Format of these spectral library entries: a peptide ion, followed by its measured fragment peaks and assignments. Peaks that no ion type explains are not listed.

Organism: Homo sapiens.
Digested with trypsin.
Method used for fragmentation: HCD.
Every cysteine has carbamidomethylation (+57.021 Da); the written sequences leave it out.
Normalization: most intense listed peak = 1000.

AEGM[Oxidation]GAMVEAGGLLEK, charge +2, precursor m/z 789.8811
[129.103,578] [y1-H2O]
[130.087,232] [y1-NH3]
[147.113,451] [y1]
[173.093,369] [a2]
[201.087,308] [b2]
[205.065,319] [internal GM[Oxidation]]
[258.109,735] [b3]
[258.145,219] [y2-H2O]
[262.086,187] [internal GM[Oxidation]G]
[276.157,272] [y2]
[333.123,177] [internal GM[Oxidation]GA]
[389.241,331] [y3]
[405.143,214] [b4]
[444.153,320] [b5-H2O]
[469.205,289] [b6-CH4SO]
[616.370,509] [y6]
[687.407,662] [y7]
[798.441,198] [y8-H2O]
[816.450,986] [y8]
[915.516,854] [y9]
[1046.559,1000] [y10]
[1174.610,851] [y12]
Chance of being right: 99%

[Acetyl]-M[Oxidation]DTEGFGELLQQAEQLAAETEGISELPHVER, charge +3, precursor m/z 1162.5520
[288.118,110] [internal TEG]
[304.161,133] [y2]
[305.079,162] [b2]
[388.116,297] [b3-H2O]
[403.145,245] [internal DTEG]
[403.228,79] [y3]
[406.127,314] [b3]
[517.159,311] [b4-H2O]
[535.170,152] [b4]
[574.180,305] [b5-H2O]
[592.191,366] [b5]
[637.341,1000] [y5]
[739.257,164] [b6]
[750.425,268] [y6]
[796.275,74] [b7]
[879.471,108] [y7]
[925.316,91] [b8]
[966.500,573] [y8]
[1079.583,76] [y9]
[1095.542,73] [y20-NH3 2+]
[1104.055,75] [y20 2+]
[1136.606,367] [y10]
[1159.573,160] [y21-NH3 2+]
[1168.086,112] [y21 2+]
[1224.619,153] [y22 2+]
[1265.649,155] [y11]
[1281.163,124] [y23 2+]
[1365.692,80] [y25-NH3 2+]
[1366.696,345] [y12]
[1374.198,278] [y25 2+]
[1476.244,159] [y27 2+]
[1495.741,238] [y13]
[1566.778,352] [y14]
[1637.815,360] [y15]
[1750.902,134] [y16]
[1878.964,81] [y17]
[2008.001,69] [y18]
[2079.037,71] [y19]
Chance of being right: 99%

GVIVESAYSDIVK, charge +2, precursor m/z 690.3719
[102.056,165] [imm(E)]
[129.103,963] [a2]
[130.087,247] [y1-NH3]
[136.076,522] [imm(Y)]
[147.113,399] [y1]
[157.098,364] [b2]
[185.165,516] [internal VI-CO]
[201.124,243] [internal VE-CO]
[213.160,278] [internal VI]
[217.082,244] [internal ES]
[229.118,236] [internal VE]
[246.182,150] [y2]
[270.182,1000] [b3]
[316.151,113] [internal VES]
[359.266,119] [y3]
[561.330,169] [y5]
[724.390,267] [y6]
[795.433,157] [y7]
[882.459,493] [y8]
[993.494,116] [y9-H2O]
[1011.503,521] [y9]
[1110.571,321] [y10]
Chance of being right: 99%

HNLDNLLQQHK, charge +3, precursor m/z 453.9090
[101.072,498] [imm(Q)]
[110.072,1000] [imm(H)]
[129.103,635] [y1-H2O]
[130.087,272] [y1-NH3]
[147.113,438] [y1]
[200.140,276] [internal NL-CO]
[228.135,173] [internal NL]
[252.110,329] [b2]
[266.162,186] [y2-H2O]
[284.172,343] [y2]
[365.193,150] [b3]
[480.220,298] [b4]
[522.280,192] [y4-H2O]
[523.265,371] [y4-NH3]
[540.291,228] [y4]
[577.234,120] [b5-NH3]
[594.264,912] [b5]
[653.375,329] [y5]
[679.355,176] [a6]
[690.318,111] [b6-NH3]
[707.348,394] [b6]
Chance of being right: 99%

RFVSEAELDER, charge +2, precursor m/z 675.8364
[102.056,45] [imm(E)]
[112.087,62] [imm(R-NH3)]
[120.082,52] [imm(F)]
[157.109,45] [y1-H2O]
[158.093,32] [y1-NH3]
[175.120,276] [y1]
[286.151,34] [y2-H2O]
[287.133,33] [y2-NH3]
[304.162,1000] [y2]
[532.276,48] [y4]
[619.324,40] [b5]
[666.832,51] [p-H2O 2+]
[667.325,211] [p-NH3 2+]
[732.357,33] [y6]
[819.402,96] [b7]
[932.487,25] [b8]
[948.432,26] [y8]
[1030.491,73] [b9-NH3]
[1047.513,630] [b9]
[1176.554,46] [b10]
[1194.570,54] [y10]
Chance of being right: 95%